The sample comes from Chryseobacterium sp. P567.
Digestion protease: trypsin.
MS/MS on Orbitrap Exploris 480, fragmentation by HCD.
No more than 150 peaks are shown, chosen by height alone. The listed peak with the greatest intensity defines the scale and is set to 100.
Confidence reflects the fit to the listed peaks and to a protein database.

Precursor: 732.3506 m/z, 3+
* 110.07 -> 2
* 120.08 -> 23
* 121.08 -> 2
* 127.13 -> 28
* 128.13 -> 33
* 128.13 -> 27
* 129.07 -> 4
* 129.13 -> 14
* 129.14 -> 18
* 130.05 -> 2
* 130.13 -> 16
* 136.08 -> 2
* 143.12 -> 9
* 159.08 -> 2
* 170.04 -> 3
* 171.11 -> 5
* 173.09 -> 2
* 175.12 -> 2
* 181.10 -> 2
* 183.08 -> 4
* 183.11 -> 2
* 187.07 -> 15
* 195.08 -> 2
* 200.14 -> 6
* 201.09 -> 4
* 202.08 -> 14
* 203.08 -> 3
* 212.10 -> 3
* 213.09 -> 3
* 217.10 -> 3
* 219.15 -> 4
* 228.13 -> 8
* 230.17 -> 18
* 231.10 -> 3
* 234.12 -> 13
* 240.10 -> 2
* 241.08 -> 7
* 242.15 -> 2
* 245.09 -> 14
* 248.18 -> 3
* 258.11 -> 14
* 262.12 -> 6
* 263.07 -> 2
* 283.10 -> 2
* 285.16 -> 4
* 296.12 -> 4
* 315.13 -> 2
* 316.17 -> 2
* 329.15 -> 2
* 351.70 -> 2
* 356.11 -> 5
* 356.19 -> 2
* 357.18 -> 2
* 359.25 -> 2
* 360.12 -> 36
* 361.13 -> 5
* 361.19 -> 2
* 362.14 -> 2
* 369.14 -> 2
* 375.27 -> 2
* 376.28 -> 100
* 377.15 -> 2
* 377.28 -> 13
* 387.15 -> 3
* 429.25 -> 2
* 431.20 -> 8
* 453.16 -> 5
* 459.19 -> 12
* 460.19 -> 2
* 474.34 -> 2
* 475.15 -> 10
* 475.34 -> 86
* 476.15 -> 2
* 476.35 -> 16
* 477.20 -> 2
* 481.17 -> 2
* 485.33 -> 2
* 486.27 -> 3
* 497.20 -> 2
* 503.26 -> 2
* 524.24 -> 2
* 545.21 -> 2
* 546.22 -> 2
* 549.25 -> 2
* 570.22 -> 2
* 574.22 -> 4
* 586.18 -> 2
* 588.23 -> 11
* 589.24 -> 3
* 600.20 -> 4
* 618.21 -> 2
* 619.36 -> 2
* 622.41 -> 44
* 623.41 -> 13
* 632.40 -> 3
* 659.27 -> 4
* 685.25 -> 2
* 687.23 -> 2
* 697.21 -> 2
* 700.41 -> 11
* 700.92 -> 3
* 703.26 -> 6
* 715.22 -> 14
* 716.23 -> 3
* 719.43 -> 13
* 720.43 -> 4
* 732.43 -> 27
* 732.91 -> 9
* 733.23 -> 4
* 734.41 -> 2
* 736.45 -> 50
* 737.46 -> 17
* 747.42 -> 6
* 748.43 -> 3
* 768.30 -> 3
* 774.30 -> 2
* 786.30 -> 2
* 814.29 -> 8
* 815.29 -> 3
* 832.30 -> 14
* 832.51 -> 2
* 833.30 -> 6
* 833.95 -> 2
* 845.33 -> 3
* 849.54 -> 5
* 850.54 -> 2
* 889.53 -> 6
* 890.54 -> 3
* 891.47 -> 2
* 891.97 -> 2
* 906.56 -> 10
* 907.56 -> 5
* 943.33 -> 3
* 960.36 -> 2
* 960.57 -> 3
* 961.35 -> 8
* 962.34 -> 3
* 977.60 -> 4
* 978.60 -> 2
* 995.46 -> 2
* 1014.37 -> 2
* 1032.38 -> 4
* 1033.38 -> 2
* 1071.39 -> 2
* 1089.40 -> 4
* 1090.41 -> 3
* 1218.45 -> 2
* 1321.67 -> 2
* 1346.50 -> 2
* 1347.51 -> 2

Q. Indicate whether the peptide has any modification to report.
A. Yes. What should be reported: oxidation on M5 and a TMT 6/10/11-plex tag on K18.

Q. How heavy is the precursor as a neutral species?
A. Evaluating 3 × (m/z − 1.00728) gives 2194.030 Da.

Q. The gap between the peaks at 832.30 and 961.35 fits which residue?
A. The residue mass of glutamate (E) is 129.04, which matches the gap of 129.05.

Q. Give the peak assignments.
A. y1 376.28, y2 475.34, y3 622.41, y4 736.45, y5 849.54, y6 906.56, y7 977.60, b5 618.21, b7 832.30, b8 961.35, b9 1032.38, b10 1089.40, b11 1218.45, b13 1346.50, y1-NH3 359.25, y4-NH3 719.43, y5-NH3 832.51, y6-NH3 889.53, y7-NH3 960.57, b2-H2O 241.08, b3-H2O 356.11, b4-H2O 453.16, b5-H2O 600.20, b6-H2O 715.22, b7-CH4SO 768.30, b7-H2O 814.29, b8-H2O 943.33, b9-H2O 1014.37, b10-H2O 1071.39, a2 231.10, AG internal 129.07, GL-CO internal 143.12, GE-CO internal 159.08, GL internal 171.11, EA-CO internal 173.09, EA-H2O internal 183.08, GE internal 187.07, LN-CO internal 200.14, EA internal 201.09, DP internal 213.09, LN internal 228.13, NF-CO internal 234.12, EAG-H2O internal 240.10, AGL internal 242.15, PM[Oxidation] internal 245.09, EAG internal 258.11, NF internal 262.12, M[Oxidation]D internal 263.07, GLN internal 285.16, GEAG internal 315.13, AGEA internal 329.15, AGLN internal 356.19, VEAG internal 357.18, DPM[Oxidation] internal 360.12, NFV internal 361.19, M[Oxidation]DV internal 362.14, EAGE internal 387.15, PM[Oxidation]DV internal 459.19, DPM[Oxidation]D internal 475.15, PM[Oxidation]DVE internal 588.23, PM[Oxidation]DVEA internal 659.27, imm F 120.08, whole tag 230.17, reporter ion 127.13, reporter ion 128.13, reporter ion 128.13, reporter ion 129.13, reporter ion 129.14, reporter ion 130.13, imm F+i 121.08, DPM[Oxidation] internal+i 361.13, y1+i 377.28, PM[Oxidation]DV internal+i 460.19, DPM[Oxidation]D internal+i 476.15, y2+i 476.35, PM[Oxidation]DVE internal+i 589.24, y3+i 623.41, b6-H2O+i 716.23, y4-NH3+i 720.43, y4+i 737.46, b7-H2O+i 815.29, b7+i 833.30, y5+i 850.54, y6-NH3+i 890.54, y6+i 907.56, b8+i 962.34, y7+i 978.60, b9+i 1033.38, b10+i 1090.41, b13+i 1347.51

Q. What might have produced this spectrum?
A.
  EEDPM[Oxidation]DVEAGEAGLNFVK[TMT6plex] (99%)

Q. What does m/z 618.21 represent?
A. Identity of m/z 618.21: b5 - the first 5 residues (EEDPM), charge 1+.

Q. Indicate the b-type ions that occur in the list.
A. b5, b7, b8, b9, b10, b11 and b13.

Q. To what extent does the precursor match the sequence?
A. The error is -0.1 ppm relative to the theoretical m/z of 732.3507.

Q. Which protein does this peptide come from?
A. Succinate--CoA ligase [ADP-forming] subunit beta (sucC, A0A1Z3W4L7, Chryseobacterium indologenes), residues 246 to 263 (shared; other genes: 1).